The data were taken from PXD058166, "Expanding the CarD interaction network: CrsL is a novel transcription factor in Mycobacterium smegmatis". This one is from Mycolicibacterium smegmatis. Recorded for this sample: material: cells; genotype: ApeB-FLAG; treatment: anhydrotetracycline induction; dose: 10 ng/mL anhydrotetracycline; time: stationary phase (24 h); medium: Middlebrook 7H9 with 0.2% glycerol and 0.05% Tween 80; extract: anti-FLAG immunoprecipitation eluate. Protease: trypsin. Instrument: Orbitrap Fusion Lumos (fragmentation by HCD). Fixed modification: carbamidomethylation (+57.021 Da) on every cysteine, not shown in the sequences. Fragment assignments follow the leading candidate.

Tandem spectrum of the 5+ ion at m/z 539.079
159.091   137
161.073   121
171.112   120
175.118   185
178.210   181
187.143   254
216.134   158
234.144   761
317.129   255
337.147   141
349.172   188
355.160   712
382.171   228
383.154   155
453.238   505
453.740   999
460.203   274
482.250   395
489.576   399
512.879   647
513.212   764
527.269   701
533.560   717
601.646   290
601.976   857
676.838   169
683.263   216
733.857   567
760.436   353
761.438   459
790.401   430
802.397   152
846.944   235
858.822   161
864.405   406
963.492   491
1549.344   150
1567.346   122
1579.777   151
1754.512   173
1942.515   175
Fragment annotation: y1 +R 175.118 | y11^2 676.838 | y13^2 +GG 733.857 | y13^3 489.576 | y14 +L 1579.777 | y14^2 790.401 | y14^3 527.269 | y15^2 +L 846.944 | b3 +GMQ 317.129 | b19^2 963.492 | a2 161.073
Call: GMQIGLDGVQLLGGHGYTKEHPVER, probability 0.90
Formula: C117H187N35O36S | Share of listed intensity explained: 25% | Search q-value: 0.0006 | Residues whose order the peaks leave open: G1-Q3, I4-Q10, H15-K19, E20-E24